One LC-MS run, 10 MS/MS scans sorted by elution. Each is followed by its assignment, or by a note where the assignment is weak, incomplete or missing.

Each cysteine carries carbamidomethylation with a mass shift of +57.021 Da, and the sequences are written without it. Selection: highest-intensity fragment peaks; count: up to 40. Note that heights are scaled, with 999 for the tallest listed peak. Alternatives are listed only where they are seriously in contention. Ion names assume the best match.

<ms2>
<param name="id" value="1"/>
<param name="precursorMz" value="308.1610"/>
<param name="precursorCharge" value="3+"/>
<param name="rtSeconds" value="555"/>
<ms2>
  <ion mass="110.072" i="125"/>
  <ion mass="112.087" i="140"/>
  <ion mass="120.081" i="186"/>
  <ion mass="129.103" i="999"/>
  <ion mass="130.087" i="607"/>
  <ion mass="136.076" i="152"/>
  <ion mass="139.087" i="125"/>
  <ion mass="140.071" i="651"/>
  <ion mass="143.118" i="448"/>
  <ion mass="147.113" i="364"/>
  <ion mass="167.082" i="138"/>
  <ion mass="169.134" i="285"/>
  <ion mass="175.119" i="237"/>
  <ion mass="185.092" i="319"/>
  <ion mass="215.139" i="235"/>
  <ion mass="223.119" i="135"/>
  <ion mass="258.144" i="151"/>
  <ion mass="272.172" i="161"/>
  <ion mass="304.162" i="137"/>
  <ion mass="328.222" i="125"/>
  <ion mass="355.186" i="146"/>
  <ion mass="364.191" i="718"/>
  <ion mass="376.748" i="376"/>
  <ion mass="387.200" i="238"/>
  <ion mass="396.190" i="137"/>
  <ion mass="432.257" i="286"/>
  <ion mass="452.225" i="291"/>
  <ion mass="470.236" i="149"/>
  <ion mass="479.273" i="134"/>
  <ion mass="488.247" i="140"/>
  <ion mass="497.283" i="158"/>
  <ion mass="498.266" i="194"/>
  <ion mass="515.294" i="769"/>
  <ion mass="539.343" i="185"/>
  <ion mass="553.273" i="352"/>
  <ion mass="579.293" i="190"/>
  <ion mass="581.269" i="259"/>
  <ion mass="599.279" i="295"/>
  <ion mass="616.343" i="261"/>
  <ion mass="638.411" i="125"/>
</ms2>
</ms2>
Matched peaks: {"147.113": "y1 +K", "432.257": "y3 +RE", "579.293": "y4 +M(+15.99)", "129.103": "y1-H2O", "130.087": "y1-NH3", "258.144": "y2-H2O", "515.294": "y4-CH4SO", "616.343": "y5-CH4SO", "396.190": "y6-H2O++", "215.139": "a2", "112.087": "imm R-NH3"}
Interpretation: IETM(+15.99)REK
Reliability: confident
Modified residues: oxidation on M4
Monoisotopic mass: 921.4590 Da
Share of listed intensity explained: 37%
Protein match: Albumin (ALB, P02769)
Neutral mass: 921.461 Da

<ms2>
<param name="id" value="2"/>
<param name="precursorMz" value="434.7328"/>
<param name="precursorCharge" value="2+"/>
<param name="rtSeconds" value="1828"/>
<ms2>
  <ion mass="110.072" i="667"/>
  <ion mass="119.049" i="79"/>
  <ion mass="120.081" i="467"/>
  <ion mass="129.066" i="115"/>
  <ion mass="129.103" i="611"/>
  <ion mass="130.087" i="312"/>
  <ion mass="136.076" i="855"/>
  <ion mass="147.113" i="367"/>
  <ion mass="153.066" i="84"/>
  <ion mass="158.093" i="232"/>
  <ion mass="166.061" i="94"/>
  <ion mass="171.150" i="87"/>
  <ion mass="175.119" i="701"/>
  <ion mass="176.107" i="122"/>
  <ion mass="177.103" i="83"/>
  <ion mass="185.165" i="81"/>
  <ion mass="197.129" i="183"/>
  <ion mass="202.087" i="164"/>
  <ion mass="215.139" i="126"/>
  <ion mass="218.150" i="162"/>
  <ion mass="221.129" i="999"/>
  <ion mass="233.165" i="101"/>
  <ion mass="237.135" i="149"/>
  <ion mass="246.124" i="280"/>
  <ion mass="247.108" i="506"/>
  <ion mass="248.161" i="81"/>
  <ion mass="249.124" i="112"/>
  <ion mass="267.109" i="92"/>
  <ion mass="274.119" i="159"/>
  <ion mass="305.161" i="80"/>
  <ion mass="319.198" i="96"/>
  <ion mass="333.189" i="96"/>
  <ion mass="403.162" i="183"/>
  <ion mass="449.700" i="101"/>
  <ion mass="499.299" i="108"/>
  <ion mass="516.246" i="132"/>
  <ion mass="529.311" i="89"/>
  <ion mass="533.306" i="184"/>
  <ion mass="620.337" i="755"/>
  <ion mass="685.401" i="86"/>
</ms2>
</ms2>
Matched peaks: {"175.119": "y1 +R", "333.189": "y3 +SA", "533.306": "y5 +SL", "620.337": "y6 +S", "249.124": "b2 +TF", "158.093": "y1-NH3", "221.129": "a2", "120.081": "imm F"}
Interpretation: TFSSLSAR
Reliability: confident
Modified residues: none
Monoisotopic mass: 867.4450 Da
Share of listed intensity explained: 36%
Protein match: Cilia- and flagella-associated protein 300 (Cfap300, Q8CC70)
Neutral mass: 867.451 Da

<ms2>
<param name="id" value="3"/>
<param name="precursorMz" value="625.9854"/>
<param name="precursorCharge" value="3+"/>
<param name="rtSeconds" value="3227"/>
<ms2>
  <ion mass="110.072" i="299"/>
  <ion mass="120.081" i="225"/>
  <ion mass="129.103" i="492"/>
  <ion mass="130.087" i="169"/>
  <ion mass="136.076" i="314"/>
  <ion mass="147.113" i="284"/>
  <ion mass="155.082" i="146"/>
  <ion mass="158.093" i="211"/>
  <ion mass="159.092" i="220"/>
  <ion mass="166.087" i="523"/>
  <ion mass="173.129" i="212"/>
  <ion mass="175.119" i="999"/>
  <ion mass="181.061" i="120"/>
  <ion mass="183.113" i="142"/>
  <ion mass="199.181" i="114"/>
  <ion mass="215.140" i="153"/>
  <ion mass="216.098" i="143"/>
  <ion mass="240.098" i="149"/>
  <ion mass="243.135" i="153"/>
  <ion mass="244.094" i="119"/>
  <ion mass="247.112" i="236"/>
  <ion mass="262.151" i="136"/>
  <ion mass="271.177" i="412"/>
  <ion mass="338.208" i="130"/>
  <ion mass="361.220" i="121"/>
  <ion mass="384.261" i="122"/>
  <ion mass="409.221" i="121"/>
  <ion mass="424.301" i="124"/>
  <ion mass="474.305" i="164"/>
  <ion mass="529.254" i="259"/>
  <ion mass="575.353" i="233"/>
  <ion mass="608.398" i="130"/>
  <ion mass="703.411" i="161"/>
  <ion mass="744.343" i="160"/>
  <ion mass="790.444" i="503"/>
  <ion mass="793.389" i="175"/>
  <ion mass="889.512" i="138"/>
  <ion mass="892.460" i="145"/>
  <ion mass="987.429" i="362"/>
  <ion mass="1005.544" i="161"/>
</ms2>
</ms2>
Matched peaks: {"175.119": "y1 +R", "262.151": "y2 +S", "361.220": "y3 +V", "474.305": "y4 +L", "575.353": "y5 +T", "703.411": "y6 +Q", "790.444": "y7 +S", "889.512": "y8 +V", "529.254": "b4", "744.343": "b6 +SQ", "987.429": "b8 +QD", "158.093": "y1-NH3", "159.092": "imm W"}
Interpretation: GRWESQQDVSQTLVSR
Reliability: confident
Modified residues: none
Monoisotopic mass: 1874.9235 Da
Share of listed intensity explained: 40%
Protein match: Kinesin family member 13B (Kif13b, A0A286YCV9)
Neutral mass: 1874.934 Da

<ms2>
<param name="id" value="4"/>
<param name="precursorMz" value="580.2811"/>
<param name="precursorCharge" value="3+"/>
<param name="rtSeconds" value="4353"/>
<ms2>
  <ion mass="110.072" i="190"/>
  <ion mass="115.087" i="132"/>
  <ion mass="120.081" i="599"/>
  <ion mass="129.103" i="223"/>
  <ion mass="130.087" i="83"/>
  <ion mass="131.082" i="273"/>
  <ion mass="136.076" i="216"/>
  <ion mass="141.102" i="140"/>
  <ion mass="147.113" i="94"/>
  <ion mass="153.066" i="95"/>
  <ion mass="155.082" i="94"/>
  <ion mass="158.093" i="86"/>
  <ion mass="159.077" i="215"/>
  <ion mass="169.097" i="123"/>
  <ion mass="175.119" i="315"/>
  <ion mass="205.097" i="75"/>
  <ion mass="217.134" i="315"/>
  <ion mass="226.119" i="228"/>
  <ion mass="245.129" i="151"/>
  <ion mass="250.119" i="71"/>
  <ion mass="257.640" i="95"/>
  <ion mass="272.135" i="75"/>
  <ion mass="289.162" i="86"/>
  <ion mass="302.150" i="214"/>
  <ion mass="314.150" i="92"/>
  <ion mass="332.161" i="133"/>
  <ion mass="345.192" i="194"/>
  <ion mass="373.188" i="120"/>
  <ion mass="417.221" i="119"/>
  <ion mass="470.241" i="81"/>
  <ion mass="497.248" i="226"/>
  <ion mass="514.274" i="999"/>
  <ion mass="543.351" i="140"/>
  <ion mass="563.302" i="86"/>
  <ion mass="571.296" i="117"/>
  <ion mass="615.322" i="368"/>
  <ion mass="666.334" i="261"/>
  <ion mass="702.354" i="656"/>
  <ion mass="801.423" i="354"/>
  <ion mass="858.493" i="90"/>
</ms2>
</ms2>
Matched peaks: {"175.119": "y1 +R", "289.162": "y2 +N", "417.221": "y3 +Q", "514.274": "y4 +P", "257.640": "y4++", "615.322": "y5 +T", "702.354": "y6 +S", "801.423": "y7 +V", "205.097": "b2 +FG", "302.150": "b3 +P", "373.188": "b4 +A", "470.241": "b5 +P", "158.093": "y1-NH3", "272.135": "y2-NH3", "497.248": "y4-NH3", "345.192": "a4", "141.102": "int(PA-CO)", "155.082": "int(GP)", "169.097": "int(PA)", "217.134": "int(PF-CO)", "226.119": "int(PQ)", "245.129": "int(PF)", "314.150": "int(PFS-H2O)", "332.161": "int(PFS)", "120.081": "imm F"}
Interpretation: FGPAPFSSM(+15.99)VSTPQNR
Reliability: confident
Modified residues: oxidation on M9
Monoisotopic mass: 1737.8145 Da
Share of listed intensity explained: 72%
Protein match: Chitinase-like protein 4 (Chil4, Q91Z98)
Neutral mass: 1737.821 Da

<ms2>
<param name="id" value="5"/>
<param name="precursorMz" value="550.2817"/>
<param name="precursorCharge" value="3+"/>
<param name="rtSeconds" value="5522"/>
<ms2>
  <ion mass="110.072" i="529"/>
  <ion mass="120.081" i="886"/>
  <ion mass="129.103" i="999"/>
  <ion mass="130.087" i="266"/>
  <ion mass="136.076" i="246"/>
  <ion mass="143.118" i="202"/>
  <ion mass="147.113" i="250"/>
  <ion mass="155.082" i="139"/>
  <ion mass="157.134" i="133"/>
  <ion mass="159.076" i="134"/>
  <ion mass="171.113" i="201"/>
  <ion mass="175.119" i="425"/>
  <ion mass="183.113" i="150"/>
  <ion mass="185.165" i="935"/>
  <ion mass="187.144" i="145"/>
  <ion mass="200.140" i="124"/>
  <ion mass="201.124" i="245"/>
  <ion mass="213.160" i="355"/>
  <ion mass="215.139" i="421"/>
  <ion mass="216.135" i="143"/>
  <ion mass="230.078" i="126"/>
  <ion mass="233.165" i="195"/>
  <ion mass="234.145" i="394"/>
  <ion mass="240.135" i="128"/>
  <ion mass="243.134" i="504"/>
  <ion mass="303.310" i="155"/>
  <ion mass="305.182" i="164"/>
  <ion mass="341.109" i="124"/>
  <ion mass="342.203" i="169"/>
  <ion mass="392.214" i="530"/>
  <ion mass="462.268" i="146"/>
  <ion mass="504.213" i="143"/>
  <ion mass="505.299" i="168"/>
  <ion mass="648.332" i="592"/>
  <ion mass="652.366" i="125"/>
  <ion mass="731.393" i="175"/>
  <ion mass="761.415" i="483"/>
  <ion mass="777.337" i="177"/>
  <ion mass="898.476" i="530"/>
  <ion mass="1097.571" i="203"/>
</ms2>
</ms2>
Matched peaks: {"147.113": "y1 +K", "187.144": "y3++ +LL", "731.393": "y6 +EDN", "171.113": "b2 +AV", "129.103": "y1-H2O", "130.087": "y1-NH3", "143.118": "a2"}
Interpretation: AVKEDMMIEDNLLK
Reliability: fairly confident
Modified residues: none
Monoisotopic mass: 1647.8212 Da
Share of listed intensity explained: 18%
Protein match: Coiled-coil domain-containing protein 39 (Ccdc39, Q9D5Y1)
Neutral mass: 1647.823 Da
Another precursor seems to contribute: LVLEVAQHLGESTVR [z=3] - y1 175.119, b2 213.160, y4 462.268, y6 648.332, y7 761.415, y8 898.476, y10 1097.571

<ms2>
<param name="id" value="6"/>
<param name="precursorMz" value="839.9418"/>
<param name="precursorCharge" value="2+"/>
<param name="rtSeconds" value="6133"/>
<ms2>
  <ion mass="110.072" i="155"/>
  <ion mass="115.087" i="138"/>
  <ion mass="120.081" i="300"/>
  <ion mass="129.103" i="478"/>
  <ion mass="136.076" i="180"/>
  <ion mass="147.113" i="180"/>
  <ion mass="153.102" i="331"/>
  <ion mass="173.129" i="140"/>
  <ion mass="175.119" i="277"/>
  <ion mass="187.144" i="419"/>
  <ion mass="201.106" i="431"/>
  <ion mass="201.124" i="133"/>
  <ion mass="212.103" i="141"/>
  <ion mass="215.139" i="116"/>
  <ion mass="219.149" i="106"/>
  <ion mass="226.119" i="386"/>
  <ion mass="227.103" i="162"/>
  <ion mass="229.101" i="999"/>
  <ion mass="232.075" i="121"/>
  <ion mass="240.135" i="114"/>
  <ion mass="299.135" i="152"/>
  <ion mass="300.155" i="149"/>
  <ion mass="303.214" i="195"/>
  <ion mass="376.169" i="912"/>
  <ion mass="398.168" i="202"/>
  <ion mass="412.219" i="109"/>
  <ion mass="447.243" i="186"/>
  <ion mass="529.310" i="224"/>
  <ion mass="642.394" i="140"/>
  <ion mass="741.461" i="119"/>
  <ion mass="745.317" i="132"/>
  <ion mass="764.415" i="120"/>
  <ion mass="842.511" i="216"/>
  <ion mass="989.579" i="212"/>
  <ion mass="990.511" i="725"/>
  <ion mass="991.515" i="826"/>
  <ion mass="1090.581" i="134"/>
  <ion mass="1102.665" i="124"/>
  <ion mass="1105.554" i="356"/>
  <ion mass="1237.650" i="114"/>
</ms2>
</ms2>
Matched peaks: {"147.113": "y1 +K", "764.415": "y7", "990.511": "y9 +PE", "215.139": "b2 +TI", "129.103": "y1-H2O", "187.144": "a2", "120.081": "imm F", "991.515": "y9 M+1"}
Interpretation: TIPMFVPESTSTLQK
Reliability: fairly confident
Modified residues: none
Monoisotopic mass: 1677.8648 Da
Share of listed intensity explained: 30%
Protein match: B9 domain-containing protein 1 (B9d1, Q9R1S0)
Neutral mass: 1677.869 Da

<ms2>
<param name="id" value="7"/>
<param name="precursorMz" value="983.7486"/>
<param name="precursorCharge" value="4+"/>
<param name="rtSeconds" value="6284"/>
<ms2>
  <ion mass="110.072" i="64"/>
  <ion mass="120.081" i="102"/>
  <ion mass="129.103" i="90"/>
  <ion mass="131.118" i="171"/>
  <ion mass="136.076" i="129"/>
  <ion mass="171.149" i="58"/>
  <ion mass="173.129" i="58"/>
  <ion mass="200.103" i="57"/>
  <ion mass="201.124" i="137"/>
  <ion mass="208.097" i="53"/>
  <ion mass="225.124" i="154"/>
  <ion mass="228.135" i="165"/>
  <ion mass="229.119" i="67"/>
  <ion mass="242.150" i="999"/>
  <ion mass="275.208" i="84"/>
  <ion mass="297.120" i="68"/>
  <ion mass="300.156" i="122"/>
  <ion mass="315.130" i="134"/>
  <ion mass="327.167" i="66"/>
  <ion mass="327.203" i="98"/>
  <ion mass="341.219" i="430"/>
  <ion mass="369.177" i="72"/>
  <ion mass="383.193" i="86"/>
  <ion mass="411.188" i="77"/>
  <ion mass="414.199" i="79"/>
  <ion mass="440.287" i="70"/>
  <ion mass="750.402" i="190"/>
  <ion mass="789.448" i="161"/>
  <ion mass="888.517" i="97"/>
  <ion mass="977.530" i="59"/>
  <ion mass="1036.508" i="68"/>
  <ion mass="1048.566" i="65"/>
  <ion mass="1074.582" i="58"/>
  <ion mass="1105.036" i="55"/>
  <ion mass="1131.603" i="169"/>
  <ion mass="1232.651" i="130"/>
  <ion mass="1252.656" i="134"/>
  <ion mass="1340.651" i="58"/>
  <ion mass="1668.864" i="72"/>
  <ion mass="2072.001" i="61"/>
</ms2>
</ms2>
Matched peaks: {"275.208": "y2 +KK", "789.448": "y7", "888.517": "y8 +V", "1074.582": "y10 +GE", "1131.603": "y11 +G", "1232.651": "y12 +T", "242.150": "b2 +LQ", "341.219": "b3 +V", "440.287": "b4 +V", "129.103": "y1-H2O", "225.124": "b2-NH3", "173.129": "int(SI-CO)", "200.103": "int(QA)", "201.124": "int(SI)", "228.135": "int(QV)", "229.119": "int(DI)", "300.156": "int(ADI)", "315.130": "int(QAD)", "327.203": "int(QVV)", "414.199": "int(VQAD)", "110.072": "imm H", "120.081": "imm F", "136.076": "imm Y"}
Interpretation: LQVVQADIASIDSDAVVHPTNTDFYTGGEVGNTLEKK
Reliability: fairly confident
Modified residues: none
Monoisotopic mass: 3930.9487 Da
Share of listed intensity explained: 72%
Protein match: Core histone macro-H2A.1 (Macroh2a1, Q9QZQ8)
Neutral mass: 3930.965 Da

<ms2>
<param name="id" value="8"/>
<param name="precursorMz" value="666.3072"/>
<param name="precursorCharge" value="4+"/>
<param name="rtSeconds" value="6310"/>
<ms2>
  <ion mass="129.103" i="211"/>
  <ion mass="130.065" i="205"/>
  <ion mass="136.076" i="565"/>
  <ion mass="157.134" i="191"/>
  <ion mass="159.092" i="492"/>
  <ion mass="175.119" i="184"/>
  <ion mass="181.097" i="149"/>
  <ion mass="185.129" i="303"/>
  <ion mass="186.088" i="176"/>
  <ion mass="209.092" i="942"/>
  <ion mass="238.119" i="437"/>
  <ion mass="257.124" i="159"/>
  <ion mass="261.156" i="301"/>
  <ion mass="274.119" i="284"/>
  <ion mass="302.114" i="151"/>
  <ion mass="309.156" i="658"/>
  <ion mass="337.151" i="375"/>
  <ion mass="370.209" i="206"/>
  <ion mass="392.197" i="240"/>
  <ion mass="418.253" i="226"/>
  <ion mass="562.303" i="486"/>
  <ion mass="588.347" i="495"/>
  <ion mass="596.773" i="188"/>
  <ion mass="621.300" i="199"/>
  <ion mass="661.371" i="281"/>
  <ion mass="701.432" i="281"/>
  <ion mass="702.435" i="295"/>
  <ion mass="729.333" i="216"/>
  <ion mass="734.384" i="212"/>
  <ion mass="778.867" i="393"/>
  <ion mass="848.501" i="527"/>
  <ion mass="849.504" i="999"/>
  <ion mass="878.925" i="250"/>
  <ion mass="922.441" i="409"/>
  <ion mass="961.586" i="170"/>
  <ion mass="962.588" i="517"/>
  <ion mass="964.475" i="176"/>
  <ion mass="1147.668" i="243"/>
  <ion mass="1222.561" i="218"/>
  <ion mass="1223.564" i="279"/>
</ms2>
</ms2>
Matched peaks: {"175.119": "y1 +R", "418.253": "y3 +RS", "596.773": "y10++", "729.333": "y12++ +QH", "778.867": "y13++ +V", "878.925": "y15++ +SI", "922.441": "y16++ +S", "209.092": "b2-H2O", "337.151": "b4-H2O", "136.076": "imm Y", "159.092": "imm W"}
Interpretation: EPGAYDWSSIVQHACELEGDRSR
Reliability: fairly confident
Modified residues: only the fixed ones
Monoisotopic mass: 2661.1878 Da
Share of listed intensity explained: 32%
Protein match: Indolethylamine N-methyltransferase (Inmt, P40936)
Neutral mass: 2661.200 Da
Another precursor seems to contribute: LAGQIFLGGSIVR [z=2] - b2 185.129, b4 370.209, y6 588.347, y7 701.432, y8 848.501, y9 961.586

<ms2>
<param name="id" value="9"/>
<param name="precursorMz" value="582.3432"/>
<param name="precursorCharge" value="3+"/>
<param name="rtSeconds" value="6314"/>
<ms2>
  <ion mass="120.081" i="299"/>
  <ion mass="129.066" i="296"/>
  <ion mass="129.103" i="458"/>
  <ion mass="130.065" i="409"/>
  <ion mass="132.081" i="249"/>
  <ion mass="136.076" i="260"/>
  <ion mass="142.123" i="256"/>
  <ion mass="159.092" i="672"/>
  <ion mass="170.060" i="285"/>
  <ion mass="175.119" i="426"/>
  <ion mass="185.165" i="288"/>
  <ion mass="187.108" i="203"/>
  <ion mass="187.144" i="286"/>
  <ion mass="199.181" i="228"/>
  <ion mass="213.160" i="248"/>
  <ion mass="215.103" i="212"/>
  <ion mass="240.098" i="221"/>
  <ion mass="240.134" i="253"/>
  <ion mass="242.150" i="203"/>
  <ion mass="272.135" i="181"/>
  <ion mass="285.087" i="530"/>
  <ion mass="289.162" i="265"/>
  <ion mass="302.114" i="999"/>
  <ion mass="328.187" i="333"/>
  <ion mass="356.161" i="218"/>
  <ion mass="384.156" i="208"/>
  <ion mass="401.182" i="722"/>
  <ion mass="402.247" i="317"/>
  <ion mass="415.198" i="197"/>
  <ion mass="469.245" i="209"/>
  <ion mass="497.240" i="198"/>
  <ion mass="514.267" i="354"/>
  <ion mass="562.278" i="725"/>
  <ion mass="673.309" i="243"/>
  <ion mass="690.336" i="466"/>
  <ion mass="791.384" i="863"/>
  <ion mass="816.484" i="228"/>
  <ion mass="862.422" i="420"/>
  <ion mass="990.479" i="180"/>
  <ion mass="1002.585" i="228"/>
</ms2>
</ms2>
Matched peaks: {"816.484": "y7", "1002.585": "y9 +SV", "129.103": "y1-H2O", "187.144": "a2"}
Interpretation: LTGTLGSLSVVEAIEKK
Reliability: tentative
Neutral mass: 1744.008 Da

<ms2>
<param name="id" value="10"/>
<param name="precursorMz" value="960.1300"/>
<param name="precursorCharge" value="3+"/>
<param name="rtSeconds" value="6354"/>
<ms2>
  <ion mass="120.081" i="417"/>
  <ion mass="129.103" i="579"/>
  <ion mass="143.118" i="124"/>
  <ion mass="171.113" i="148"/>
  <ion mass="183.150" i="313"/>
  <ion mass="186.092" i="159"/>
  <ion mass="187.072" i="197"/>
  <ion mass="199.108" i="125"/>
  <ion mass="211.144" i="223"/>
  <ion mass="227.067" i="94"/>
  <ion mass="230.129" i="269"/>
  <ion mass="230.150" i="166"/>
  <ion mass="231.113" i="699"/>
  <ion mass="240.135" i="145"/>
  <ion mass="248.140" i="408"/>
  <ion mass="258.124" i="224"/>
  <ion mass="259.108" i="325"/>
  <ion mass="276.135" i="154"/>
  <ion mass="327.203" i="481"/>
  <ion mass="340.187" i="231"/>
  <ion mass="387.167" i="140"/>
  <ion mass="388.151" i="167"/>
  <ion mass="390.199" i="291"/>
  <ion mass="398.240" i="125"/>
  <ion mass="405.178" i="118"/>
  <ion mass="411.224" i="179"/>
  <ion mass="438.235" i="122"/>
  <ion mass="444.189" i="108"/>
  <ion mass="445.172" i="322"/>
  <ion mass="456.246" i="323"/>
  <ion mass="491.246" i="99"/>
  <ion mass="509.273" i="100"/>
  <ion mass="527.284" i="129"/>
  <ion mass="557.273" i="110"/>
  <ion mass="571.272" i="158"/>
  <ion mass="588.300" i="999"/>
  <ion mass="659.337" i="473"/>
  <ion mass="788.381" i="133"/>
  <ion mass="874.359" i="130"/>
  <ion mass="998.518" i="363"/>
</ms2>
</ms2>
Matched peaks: {"390.199": "y3 +KEN", "491.246": "y4 +T", "588.300": "y5 +P", "659.337": "y6 +A", "788.381": "y7 +E", "998.518": "y9 +PL", "276.135": "b2 +QF", "405.178": "b3 +E", "571.272": "y5-NH3", "258.124": "b2-H2O", "259.108": "b2-NH3", "387.167": "b3-H2O", "388.151": "b3-NH3", "444.189": "b4-H2O", "445.172": "b4-NH3", "557.273": "b5-H2O", "874.359": "b8-H2O", "248.140": "a2", "143.118": "int(GL-CO)", "171.113": "int(GL)", "183.150": "int(PL-CO)", "187.072": "int(EG)", "199.108": "int(PT)", "211.144": "int(PL)", "230.150": "int(TK)", "327.203": "int(PTK)", "340.187": "int(EPL)", "398.240": "int(APTK)", "411.224": "int(PLEA)", "456.246": "int(PTKE)", "120.081": "imm F"}
Interpretation: QFEGLSDDKLGFGLEDEPLEAPTKEN
Reliability: fairly confident
Modified residues: none
Monoisotopic mass: 2877.3556 Da
Share of listed intensity explained: 77%
Protein match: Erlin-2 (Erlin2, Q8BFZ9)
Neutral mass: 2877.368 Da

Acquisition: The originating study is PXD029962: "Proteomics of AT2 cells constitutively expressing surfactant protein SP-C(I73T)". Organism of origin: Mus musculus. Experimental condition: strain: C57BL/6J; material: isolated lung alveolar type 2 cells; genotype: wild type (WT/CreERT). The peptides result from digestion with trypsin. Note that the data were acquired on Q Exactive HF with HCD fragmentation.